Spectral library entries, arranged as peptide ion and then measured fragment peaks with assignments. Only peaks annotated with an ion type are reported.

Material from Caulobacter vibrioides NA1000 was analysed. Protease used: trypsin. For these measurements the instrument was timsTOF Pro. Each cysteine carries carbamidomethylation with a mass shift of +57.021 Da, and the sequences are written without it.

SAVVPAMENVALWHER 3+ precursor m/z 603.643
```
1551.769; 9 = y13
1452.708; 100 = y12
1355.649; 4 = y11
1153.582; 8 = y9
1024.538; 12 = y8
1007.489; 5 = y8-NH3
910.485; 7 = y7
811.421; 48 = y6
740.387; 17 = y5
642.814; 11 = y10²⁺
642.290; 16 = int PAMENV
627.301; 29 = y4
441.221; 20 = y3
429.184; 10 = int PAME
424.193; 5 = y3-NH3
357.213; 4 = b4
258.144; 11 = b3
```
Est. probability: 99%

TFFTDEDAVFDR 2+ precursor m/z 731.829
```
1462.651; 11 = p
1214.532; 88 = y10
1196.518; 21 = y10-H2O
1067.464; 100 = y9
966.418; 68 = y8
927.375; 7 = b8
851.391; 41 = y7
723.321; 7 = p-NH3²⁺
722.344; 29 = y6
607.323; 38 = y5
536.285; 16 = y4
437.216; 42 = y3
396.192; 23 = b3
249.122; 35 = b2
221.128; 60 = a2
```
Est. probability: 99%